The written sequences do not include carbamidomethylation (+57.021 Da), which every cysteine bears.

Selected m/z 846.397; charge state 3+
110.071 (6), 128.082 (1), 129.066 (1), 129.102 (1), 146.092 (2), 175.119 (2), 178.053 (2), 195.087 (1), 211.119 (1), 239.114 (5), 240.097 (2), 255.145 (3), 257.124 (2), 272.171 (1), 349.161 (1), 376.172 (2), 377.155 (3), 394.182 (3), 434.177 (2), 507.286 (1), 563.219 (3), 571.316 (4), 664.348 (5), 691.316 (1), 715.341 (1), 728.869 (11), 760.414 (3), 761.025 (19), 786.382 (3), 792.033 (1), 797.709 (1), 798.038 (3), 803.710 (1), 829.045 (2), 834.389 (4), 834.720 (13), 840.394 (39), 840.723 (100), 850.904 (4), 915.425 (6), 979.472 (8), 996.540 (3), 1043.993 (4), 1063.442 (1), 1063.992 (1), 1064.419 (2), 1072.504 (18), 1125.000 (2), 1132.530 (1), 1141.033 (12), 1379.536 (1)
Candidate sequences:
#1 QQHGEKEEDEGEQPRPFPFPR (99%)
Elemental formula: C110H161N33O37; Intensity explained: 89%; Backbone bonds with an ion: 15 of 20; Observed mass: 2536.169 Da
Fragment annotation: 110.071 immonium H, 175.119 y1, 195.087 int(HG), 239.114 b2-H2O, 240.097 b2-NH3, 255.145 y2-NH3, 257.124 b2, 272.171 y2, 376.172 b3-H2O, 377.155 b3-NH3, 394.182 b3, 434.177 b4-NH3, 507.286 y8 2+, 563.219 b5-NH3, 571.316 y9 2+, 664.348 y11 2+, 691.316 b6-NH3, 715.341 y18 3+, 728.869 y12 2+, 760.414 y6, 761.025 y19 3+, 786.382 y13 2+, 803.710 y20 3+, 840.394 prec-H2O 3+, 840.723 prec-NH3 3+, 850.904 y14 2+, 915.425 y15 2+, 979.472 y16 2+, 996.540 y8-NH3, 1043.993 y17 2+, 1063.442 b9-H2O, 1063.992 y18-NH3 2+, 1064.419 b9-NH3, 1072.504 y18 2+, 1125.000 b19-NH3 2+, 1132.530 y19-NH3 2+, 1141.033 y19 2+, 1379.536 b12-NH3

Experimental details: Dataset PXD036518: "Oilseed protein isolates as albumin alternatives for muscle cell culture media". Sample conditions: organism: Glycine max; material: soybean protein isolate; extract: alkaline extraction, acid precipitation, soluble at pH 7.2, ultrafiltration 3 kDa. For digestion, trypsin was used. Mass spectrometer: Orbitrap Exploris 480. Fragmentation method: HCD.